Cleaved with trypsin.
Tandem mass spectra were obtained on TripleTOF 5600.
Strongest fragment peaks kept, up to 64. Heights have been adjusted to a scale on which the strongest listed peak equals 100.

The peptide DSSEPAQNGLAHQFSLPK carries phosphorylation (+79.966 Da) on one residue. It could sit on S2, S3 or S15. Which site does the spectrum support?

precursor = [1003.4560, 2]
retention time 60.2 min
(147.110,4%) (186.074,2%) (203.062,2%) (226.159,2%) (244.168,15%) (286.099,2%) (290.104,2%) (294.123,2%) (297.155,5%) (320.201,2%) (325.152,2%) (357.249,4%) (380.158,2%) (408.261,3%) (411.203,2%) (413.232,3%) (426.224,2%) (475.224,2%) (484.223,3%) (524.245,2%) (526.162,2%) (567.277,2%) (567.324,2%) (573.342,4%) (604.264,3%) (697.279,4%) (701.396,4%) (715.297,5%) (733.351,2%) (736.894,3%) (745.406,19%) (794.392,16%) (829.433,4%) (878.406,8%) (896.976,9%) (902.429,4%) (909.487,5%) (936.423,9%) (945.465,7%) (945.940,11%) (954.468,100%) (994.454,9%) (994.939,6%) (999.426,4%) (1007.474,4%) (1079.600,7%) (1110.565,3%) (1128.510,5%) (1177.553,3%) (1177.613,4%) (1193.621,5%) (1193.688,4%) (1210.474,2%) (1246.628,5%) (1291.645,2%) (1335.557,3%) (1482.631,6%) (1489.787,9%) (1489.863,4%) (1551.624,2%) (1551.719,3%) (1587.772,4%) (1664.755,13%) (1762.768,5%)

Fits S15, not S3: y14^2+ at 794.392, y7 at 936.423 and b14 at 1482.631. There is a fit between y14^2+ at 794.392, y7 at 936.423 and b14 at 1482.631 and S15, and none between y14^2+ at 794.392, y7 at 936.423 and b14 at 1482.631 and S2. It sits on S15: DSSEPAQNGLAHQFS[+79.9663]LPK.

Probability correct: 99%
Assignments: 244.168 y2; 357.249 y3; 524.245 y4; 936.423 y7; 1007.474 y8; 1291.645 y11; 1587.772 y14; 794.392 y14^2+; 902.429 y16^2+; 945.940 y17^2+; 290.104 b3; 715.297 b7; 999.426 b10; 604.264 b12^2+; 1482.631 b14; 1762.768 b16; 573.342 y5-H3PO4; 701.396 y6-H3PO4; 909.487 y8-H3PO4; 1079.600 y10-H3PO4; 1193.621 y11-H3PO4; 1489.787 y14-H3PO4; 745.406 y14-H3PO4^2+; 697.279 b7-H2O; 1664.755 b16-H3PO4; 954.468 p-H3PO4^2+; 994.454 p-H2O^2+; 994.939 p-NH3^2+; 297.155 PAQ internal; 411.203 PAQN internal